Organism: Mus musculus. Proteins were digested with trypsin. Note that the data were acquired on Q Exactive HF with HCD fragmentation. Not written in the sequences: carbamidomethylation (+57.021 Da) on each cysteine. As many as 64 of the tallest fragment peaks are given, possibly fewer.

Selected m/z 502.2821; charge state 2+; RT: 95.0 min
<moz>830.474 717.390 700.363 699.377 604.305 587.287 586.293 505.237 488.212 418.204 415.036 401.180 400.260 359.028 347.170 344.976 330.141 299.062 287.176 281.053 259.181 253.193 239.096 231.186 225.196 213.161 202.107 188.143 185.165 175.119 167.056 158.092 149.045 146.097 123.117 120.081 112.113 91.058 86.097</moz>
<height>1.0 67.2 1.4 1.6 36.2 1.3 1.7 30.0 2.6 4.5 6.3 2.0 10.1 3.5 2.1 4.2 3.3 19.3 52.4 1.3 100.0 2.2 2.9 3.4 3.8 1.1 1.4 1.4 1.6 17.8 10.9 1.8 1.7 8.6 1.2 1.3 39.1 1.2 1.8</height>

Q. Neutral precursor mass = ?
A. From (m/z − 1.00728) × 2 we get 1002.550 Da.

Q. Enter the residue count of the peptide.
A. It has 9 residues.

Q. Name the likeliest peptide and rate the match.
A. [Delta:H(2)C(2)]-FLLVSAGDR
Estimated probability: 85%
Could also be: other (15%)

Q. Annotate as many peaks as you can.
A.
86.097,imm L/I
120.081,imm F
146.097,a1
158.092,y1-NH3
175.119,y1
185.165,internal LV-CO
213.161,internal LV
259.181,a2
287.176,b2
330.141,y3-NH3
347.170,y3
400.260,b3
401.180,y4-NH3
418.204,y4
488.212,y5-NH3
505.237,y5
586.293,y6-H2O
604.305,y6
699.377,y7-H2O
700.363,y7-NH3
717.390,y7
830.474,y8

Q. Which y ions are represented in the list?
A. y1, y3, y4, y5, y6, y7 and y8.